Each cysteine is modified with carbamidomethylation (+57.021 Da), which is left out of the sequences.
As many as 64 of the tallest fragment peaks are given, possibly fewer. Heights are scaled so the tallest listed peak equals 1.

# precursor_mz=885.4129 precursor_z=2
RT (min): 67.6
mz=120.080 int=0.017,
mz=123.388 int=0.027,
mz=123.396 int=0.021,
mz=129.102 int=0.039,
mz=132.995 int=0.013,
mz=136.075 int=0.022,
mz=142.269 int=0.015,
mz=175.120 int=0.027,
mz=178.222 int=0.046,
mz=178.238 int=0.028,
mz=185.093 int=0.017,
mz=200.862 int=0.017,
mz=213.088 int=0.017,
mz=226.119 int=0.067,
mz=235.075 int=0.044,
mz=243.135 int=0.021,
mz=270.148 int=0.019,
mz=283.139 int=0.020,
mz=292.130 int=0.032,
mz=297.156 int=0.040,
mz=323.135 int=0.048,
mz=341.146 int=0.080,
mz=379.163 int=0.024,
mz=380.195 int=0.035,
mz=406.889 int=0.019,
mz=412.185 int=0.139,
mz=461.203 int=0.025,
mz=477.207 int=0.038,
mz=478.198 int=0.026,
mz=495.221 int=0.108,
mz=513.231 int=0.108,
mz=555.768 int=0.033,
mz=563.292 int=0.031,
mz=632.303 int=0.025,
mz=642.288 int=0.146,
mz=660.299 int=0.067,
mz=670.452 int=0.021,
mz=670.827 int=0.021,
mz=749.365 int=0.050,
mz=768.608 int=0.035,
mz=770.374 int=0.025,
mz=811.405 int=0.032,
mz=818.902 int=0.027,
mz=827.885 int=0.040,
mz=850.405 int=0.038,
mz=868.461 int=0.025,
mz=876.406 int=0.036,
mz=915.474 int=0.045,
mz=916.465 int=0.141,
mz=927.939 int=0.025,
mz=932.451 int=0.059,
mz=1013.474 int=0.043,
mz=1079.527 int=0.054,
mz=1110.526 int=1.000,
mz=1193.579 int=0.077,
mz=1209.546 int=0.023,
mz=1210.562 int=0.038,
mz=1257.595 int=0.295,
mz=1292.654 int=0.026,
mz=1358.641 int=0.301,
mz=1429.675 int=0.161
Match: DPQATFPYTGETTWR (confidence 0.99)
Chemical formula: C80H112N20O26
Monoisotopic mass: 1768.8057 Da
Mass error: +3.2 ppm
Intensity explained: 73%
Backbone bonds with an ion: 11 of 14
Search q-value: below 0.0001
Explained peaks:
* 1110.53 = y_9
* 1358.64 = y_11
* 1257.60 = y_10
* 1429.68 = y_12
* 642.29 = b_6-H2O
* 412.19 = b_4
* 513.23 = b_5
* 495.22 = b_5-H2O
* 341.15 = b_3
* 226.12 = internal PQ
* 660.30 = b_6
* 749.37 = y_6
* 323.14 = b_3-H2O
* 1013.47 = y_8
* 827.89 = y_14²⁺
* 297.16 = internal PQA
* 850.41 = y_7
* 876.41 = precursor-H2O²⁺
* 555.77 = y_9²⁺
* 563.29 = y_4
* 818.90 = y_14-H2O²⁺
* 175.12 = y_1
* 632.30 = a_6
* 770.37 = y_13-H2O²⁺
* 136.08 = Imm-Y
* 670.83 = y_11-H2O²⁺
* 185.09 = a_2
* 213.09 = b_2
* 120.08 = Imm-F

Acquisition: Cleavage enzyme: trypsin. Instrument: Orbitrap Fusion Lumos, HCD.